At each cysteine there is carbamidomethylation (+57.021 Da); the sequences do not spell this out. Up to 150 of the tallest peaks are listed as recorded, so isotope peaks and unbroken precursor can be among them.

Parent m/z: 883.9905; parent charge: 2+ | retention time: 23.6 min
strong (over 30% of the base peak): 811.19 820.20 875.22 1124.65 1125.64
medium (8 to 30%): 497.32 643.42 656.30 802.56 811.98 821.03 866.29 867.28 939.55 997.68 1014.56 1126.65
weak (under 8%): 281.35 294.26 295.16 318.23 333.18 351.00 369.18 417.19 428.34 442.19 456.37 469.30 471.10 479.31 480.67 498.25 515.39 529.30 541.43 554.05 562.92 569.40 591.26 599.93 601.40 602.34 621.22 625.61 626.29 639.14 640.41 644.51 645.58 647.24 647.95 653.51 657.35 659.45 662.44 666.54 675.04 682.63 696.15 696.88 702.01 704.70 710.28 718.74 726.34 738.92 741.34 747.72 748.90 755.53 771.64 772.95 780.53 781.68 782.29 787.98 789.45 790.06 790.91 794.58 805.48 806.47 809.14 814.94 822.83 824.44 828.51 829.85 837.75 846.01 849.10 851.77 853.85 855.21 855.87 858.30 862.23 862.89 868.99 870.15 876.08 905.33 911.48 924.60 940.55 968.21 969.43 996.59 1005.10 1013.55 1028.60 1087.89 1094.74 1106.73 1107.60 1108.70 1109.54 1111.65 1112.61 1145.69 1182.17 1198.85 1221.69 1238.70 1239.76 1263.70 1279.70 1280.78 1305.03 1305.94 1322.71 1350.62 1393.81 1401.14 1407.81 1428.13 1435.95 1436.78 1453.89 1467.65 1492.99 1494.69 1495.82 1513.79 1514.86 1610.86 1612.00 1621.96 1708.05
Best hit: RPSPMSPWGKPTLGKK (prob. 0.99)
Modifications: none | Chemical formula: C80H131N23O20S | Monoisotopic mass: 1765.9661 Da | Mass error: +0.2 ppm | Backbone bonds with an ion: 10 of 15 | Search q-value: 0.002 | From protein: Large ribosomal subunit protein uL2 (rplB, A6QJ89) | Residues: 243-258 | Taxon: Staphylococcus aureus | Measured neutral mass: 1765.966 Da | Specificity: one end was not made by the enzyme | Residues whose order the peaks leave open: S3-M5, P11-L13, G14-K15
Peak assignments: 643.42 is y6; 771.64 is y7; 828.51 is y8; 1014.56 is y9; 1111.65 is y10; 1513.79 is y14; 1610.86 is y15; 569.40 is b5; 656.30 is b6; 939.55 is b8; 1124.65 is b10; 1435.95 is b13; 811.19 is b15^2; 529.30 is y5-17; 997.68 is y9-17; 1495.82 is y14-18; 1107.60 is b10-17; 911.48 is a8; 875.22 is parent-18^2; 644.51 is y6 isotope; 657.35 is b6 isotope; 940.55 is b8 isotope; 1108.70 is b10-17 isotope; 1125.64 is b10 isotope; 1436.78 is b13 isotope; 1514.86 is y14 isotope; 1612.00 is y15 isotope

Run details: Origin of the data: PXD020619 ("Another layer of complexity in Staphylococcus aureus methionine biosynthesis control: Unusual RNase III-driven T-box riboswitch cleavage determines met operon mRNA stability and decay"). This one is from Staphylococcus aureus subsp. aureus str. Newman. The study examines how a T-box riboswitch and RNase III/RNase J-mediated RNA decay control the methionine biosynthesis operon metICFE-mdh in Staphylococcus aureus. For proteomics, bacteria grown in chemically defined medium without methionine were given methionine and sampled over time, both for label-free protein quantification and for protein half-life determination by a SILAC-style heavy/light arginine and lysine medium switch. Sample details: strain: Newman; material: cells; medium: chemically defined medium without methionine; treatment: methionine addition after methionine deprivation; dose: 10 mM methionine; time: 240 min after methionine addition; method: Orbitrap Elite, label-free. The protease used was trypsin. Frag. method: CID. Expect fragment mass errors of up to 0.5 m/z.